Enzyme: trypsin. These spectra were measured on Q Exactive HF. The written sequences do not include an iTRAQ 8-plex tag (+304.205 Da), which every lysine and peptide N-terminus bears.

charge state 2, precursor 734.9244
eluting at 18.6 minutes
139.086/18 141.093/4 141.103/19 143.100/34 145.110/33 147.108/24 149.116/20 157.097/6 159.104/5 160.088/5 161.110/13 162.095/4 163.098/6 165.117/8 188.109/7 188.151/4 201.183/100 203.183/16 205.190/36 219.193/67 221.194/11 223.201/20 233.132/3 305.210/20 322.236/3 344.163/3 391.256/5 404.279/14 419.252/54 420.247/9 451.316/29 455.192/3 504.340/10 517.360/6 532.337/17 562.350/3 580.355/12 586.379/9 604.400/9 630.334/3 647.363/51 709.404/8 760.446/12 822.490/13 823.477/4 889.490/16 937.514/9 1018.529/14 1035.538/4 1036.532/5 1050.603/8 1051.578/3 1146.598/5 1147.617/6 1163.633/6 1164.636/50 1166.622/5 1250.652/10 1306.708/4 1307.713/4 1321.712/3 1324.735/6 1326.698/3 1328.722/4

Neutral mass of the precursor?
Taking the proton mass 1.00728 off the m/z and then multiplying by 2 gives 1467.834 Da.

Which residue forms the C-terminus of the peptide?
Lysine (K)

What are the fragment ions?
451.32 is y1 | 580.36 is y2 | 709.40 is y3 | 822.49 is y4 | 937.51 is y5 | 1050.60 is y6 | 419.25 is b1 | 532.34 is b2 | 647.36 is b3 | 760.45 is b4 | 889.49 is b5 | 1018.53 is b6 | 562.35 is y2-H2O | 630.33 is b3-NH3 | 391.26 is a1 | 504.34 is a2 | 305.21 is whole tag

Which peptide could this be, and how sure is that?
#1 NLDLEEK: 0.99

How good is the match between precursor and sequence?
The theoretical m/z is 734.9270, which gives an error of -3.5 ppm.

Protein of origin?
Membrane-associated guanylate kinase, WW and PDZ domain-containing protein 3 (A0A3Q1HHT4), residues 993 to 999 (other genes whose proteins hold it: 9).

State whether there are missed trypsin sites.
None were missed.

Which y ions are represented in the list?
y1, y2, y3, y4, y5 and y6.